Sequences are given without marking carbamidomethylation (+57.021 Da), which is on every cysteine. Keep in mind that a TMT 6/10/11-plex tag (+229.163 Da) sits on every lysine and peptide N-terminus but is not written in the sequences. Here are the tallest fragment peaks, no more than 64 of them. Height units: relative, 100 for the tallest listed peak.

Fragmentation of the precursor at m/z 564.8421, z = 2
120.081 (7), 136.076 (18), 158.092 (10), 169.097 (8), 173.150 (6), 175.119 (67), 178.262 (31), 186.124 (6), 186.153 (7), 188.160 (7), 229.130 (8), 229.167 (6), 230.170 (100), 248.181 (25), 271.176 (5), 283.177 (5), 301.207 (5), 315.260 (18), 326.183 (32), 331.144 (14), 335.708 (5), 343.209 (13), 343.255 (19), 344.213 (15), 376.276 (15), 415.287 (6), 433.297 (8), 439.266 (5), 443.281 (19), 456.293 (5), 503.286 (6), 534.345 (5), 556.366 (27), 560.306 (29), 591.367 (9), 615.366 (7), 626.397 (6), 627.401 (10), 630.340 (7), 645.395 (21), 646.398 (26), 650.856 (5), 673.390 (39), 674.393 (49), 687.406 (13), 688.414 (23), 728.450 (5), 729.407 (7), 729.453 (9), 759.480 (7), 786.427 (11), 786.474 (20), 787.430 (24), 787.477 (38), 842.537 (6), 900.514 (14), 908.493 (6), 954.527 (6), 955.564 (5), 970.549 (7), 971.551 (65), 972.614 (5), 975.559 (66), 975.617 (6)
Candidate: LCGILPAR, secure
Mods: only the fixed ones; Theoretical neutral mass: 1127.6688 Da; Precursor error: +0.8 ppm; Share of listed intensity explained: 39%; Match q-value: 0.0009; Protein: Nucleoplasmin-3 (Npm3, A0A8C2M291); Residues the ladder does not order: P6-A7
Ions assigned: 158.092 is y1-NH3, 175.119 is y1, 229.130 is y2-NH3, 230.170 is intact tag, 315.260 is a1, 326.183 is y3-NH3, 331.144 is int CGI, 343.209 is y3, 343.255 is b1, 439.266 is y4-NH3, 456.293 is y4, 503.286 is b2, 560.306 is b3, 626.397 is y6, 645.395 is a4, 673.390 is b4, 786.427 is y7, 786.474 is b5

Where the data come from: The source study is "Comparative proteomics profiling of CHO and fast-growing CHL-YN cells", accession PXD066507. Sampled organism(s): Cricetulus griseus. Proteolytic enzyme: trypsin. Recorded with HCD fragmentation (instrument: Orbitrap Fusion Lumos).